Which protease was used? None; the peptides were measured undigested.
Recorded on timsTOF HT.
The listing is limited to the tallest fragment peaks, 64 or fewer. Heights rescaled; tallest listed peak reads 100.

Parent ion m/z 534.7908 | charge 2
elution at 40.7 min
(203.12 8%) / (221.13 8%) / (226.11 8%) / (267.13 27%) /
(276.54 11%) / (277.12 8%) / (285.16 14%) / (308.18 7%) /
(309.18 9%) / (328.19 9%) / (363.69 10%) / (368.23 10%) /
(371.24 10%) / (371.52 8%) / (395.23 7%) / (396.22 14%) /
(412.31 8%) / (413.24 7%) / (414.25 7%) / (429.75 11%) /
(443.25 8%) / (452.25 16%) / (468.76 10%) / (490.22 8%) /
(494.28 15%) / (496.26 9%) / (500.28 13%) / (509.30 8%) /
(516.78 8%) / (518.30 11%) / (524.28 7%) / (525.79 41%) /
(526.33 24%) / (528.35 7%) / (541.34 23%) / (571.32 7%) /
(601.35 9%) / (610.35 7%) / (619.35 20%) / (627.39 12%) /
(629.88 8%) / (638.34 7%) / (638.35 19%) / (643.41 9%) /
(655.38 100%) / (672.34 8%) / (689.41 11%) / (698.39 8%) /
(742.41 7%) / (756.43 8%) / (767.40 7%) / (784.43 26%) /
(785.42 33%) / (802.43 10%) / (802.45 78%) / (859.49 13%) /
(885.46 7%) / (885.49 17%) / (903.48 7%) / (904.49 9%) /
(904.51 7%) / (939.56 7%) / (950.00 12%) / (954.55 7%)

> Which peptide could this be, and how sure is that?
NGLKIEFTF (very strong)

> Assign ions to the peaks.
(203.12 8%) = ? / (221.13 8%) = ? / (226.11 8%) = ? / (267.13 27%) = y2 /
(276.54 11%) = ? / (277.12 8%) = int EF / (285.16 14%) = b3 / (308.18 7%) = ? /
(309.18 9%) = ? / (328.19 9%) = b6^2+ / (363.69 10%) = ? / (368.23 10%) = ? /
(371.24 10%) = ? / (371.52 8%) = ? / (395.23 7%) = ? / (396.22 14%) = b4-NH3 /
(412.31 8%) = ? / (413.24 7%) = ? / (414.25 7%) = ? / (429.75 11%) = ? /
(443.25 8%) = b8-H2O^2+ / (452.25 16%) = b8^2+ / (468.76 10%) = y8-H2O^2+ / (490.22 8%) = ? /
(494.28 15%) = ? / (496.26 9%) = ? / (500.28 13%) = ? / (509.30 8%) = b5-NH3 /
(516.78 8%) = ? / (518.30 11%) = int KIEF / (524.28 7%) = ? / (525.79 41%) = precursor-H2O^2+ /
(526.33 24%) = b5 / (528.35 7%) = ? / (541.34 23%) = ? / (571.32 7%) = ? /
(601.35 9%) = ? / (610.35 7%) = ? / (619.35 20%) = ? / (627.39 12%) = ? /
(629.88 8%) = ? / (638.34 7%) = ? / (638.35 19%) = b6-NH3 / (643.41 9%) = ? /
(655.38 100%) = b6 / (672.34 8%) = ? / (689.41 11%) = ? / (698.39 8%) = ? /
(742.41 7%) = ? / (756.43 8%) = ? / (767.40 7%) = y6-NH3 / (784.43 26%) = y6 /
(785.42 33%) = b7-NH3 / (802.43 10%) = ? / (802.45 78%) = b7 / (859.49 13%) = ? /
(885.46 7%) = ? / (885.49 17%) = b8-H2O / (903.48 7%) = b8 / (904.49 9%) = ? /
(904.51 7%) = ? / (939.56 7%) = ? / (950.00 12%) = ? / (954.55 7%) = y8

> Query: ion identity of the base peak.
m/z 655.38 is b6: the first 6 residues (NGLKIE), charge 1+.

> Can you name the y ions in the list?
y2, y6 and y8.

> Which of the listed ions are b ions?
b3, b5, b6, b7 and b8.